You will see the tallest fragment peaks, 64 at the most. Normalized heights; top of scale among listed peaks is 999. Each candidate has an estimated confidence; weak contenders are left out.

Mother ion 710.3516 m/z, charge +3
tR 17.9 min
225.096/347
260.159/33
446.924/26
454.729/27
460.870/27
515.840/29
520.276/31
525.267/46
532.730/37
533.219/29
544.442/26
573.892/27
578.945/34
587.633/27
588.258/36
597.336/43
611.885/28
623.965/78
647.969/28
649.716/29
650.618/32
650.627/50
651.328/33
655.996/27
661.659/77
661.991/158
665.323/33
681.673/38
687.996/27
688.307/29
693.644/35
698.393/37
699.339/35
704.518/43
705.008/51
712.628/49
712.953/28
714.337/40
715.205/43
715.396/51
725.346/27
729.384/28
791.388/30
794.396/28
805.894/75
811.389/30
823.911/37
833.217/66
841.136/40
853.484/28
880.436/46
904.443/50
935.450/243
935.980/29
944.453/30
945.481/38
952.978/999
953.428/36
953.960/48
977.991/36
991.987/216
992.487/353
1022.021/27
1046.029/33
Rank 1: SHPSYRHLADRMGTPYLQ, 0.90
Calculated monoisotopic mass: 2128.0272 Da; Cleavages seen: 6 of 17; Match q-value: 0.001; Neutral mass: 2128.033 Da; Order taken from the database: S1-H2, S4-A9, D10-T14, P15-Y16
Ions assigned:
952.978 → y16²⁺
992.487 → b17²⁺ 13C
225.096 → b2
935.450 → b16²⁺
991.987 → b17²⁺
904.443 → y15²⁺
525.267 → b9²⁺
260.159 → y2
520.276 → y4
791.388 → y7-H2O
944.453 → y16-NH3²⁺

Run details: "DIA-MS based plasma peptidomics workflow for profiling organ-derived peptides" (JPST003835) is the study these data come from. Species sampled: Mus musculus. Sample conditions: material: cerebellum; extract: endogenous peptide extract. The experiment did not involve protease digestion of the sample. Spectra from timsTOF HT.